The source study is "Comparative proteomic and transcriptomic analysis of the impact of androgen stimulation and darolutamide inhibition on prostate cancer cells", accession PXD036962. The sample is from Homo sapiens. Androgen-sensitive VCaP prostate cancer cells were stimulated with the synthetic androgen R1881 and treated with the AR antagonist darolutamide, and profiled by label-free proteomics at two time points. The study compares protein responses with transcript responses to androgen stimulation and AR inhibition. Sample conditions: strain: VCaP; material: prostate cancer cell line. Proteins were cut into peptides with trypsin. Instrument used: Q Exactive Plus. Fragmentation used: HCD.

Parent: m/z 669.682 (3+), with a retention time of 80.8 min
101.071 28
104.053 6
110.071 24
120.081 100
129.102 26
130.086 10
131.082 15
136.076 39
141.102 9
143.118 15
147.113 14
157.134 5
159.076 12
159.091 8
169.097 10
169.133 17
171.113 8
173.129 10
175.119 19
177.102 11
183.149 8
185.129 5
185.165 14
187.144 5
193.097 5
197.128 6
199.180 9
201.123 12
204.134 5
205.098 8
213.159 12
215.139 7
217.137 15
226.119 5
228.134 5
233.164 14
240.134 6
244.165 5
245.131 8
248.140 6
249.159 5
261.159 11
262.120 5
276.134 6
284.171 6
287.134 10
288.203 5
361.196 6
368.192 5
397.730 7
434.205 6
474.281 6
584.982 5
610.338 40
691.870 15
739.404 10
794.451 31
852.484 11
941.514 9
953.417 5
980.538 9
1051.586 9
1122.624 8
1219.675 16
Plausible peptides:
* LMATM[Oxidation]FQNLFPSINVHK, probability 0.85
Mods: oxidation on M5
Theoretical neutral mass: 2006.0118 Da
Backbone bonds with an ion: 6 of 16
Peak annotations:
y1 +K 147.113
y2 +H 284.171
y7 794.451
y7^2 397.730
y8 +F 941.514
b2 +LM 245.131
b8 953.417
y1-18 129.102
y1-17 130.086
a2 217.137
immonium Q 101.071
immonium M 104.053
immonium H 110.071
immonium F 120.081